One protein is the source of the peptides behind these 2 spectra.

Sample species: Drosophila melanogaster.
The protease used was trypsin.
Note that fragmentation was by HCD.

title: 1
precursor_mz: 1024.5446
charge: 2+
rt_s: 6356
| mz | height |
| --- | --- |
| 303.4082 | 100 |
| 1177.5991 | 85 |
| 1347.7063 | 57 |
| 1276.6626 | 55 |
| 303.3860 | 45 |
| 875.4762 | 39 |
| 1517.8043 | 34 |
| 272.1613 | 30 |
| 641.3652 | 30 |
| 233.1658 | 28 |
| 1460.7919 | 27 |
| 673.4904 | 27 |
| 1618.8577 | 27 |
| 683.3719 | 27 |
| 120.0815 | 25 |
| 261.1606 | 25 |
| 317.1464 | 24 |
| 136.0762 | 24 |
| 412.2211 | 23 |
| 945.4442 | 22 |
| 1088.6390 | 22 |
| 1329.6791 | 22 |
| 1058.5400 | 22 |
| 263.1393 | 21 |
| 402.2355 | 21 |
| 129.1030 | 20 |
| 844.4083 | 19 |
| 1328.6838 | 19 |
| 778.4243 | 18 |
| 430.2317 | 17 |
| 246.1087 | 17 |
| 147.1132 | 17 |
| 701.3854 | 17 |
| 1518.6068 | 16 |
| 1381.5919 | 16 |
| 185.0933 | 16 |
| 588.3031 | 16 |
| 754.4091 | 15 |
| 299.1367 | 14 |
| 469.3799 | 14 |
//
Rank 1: ASTGLTGLAVSTNPHHTLSAL
Confidence in the match: 99%
Ion assignments: y6 (641.37); y7 (778.42); y8 (875.48); y11 (1177.60); y12 (1276.66); y13 (1347.71); y14 (1460.79); y15 (1517.80); y16 (1618.86); b4 (317.15); b5 (430.23); b7 (588.30); b8 (701.39); y3-H2O (272.16); b4-H2O (299.14); b5-H2O (412.22); b8-H2O (683.37); b9-H2O (754.41); a5 (402.24); STG internal (246.11)

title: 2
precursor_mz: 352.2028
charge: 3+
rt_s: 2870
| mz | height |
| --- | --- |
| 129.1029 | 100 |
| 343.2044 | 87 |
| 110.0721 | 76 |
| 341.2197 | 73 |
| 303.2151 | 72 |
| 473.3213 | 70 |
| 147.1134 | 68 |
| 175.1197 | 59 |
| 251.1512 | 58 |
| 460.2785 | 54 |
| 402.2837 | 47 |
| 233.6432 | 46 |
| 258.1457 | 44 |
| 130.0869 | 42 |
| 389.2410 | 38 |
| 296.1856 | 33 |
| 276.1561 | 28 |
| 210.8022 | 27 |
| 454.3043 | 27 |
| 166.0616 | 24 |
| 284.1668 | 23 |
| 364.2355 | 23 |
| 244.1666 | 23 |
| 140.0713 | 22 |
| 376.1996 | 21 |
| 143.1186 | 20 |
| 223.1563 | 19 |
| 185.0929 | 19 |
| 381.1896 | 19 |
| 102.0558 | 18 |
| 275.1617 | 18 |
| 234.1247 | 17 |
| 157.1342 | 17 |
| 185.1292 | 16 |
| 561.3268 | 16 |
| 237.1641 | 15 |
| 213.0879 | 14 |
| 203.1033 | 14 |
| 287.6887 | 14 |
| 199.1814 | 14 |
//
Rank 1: HKDITALEK
Confidence in the match: 99%
Ion assignments: y1 (147.11); y2 (276.16); y3 (389.24); y4 (460.28); y5 (561.33); b3 (381.19); y1-H2O (129.10); y1-NH3 (130.09); y2-H2O (258.15); imm. E (102.06); imm. H (110.07)

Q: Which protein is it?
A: NADH dehydrogenase (Ubiquinone) 13 kDa B subunit (ND-13B, Q9VTB4).

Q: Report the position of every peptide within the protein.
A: ASTGLTGLAVSTNPHHTLSAL (7-27), HKDITALEK (62-70).

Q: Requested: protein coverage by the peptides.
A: Of 124 residues, they cover 30 (24%).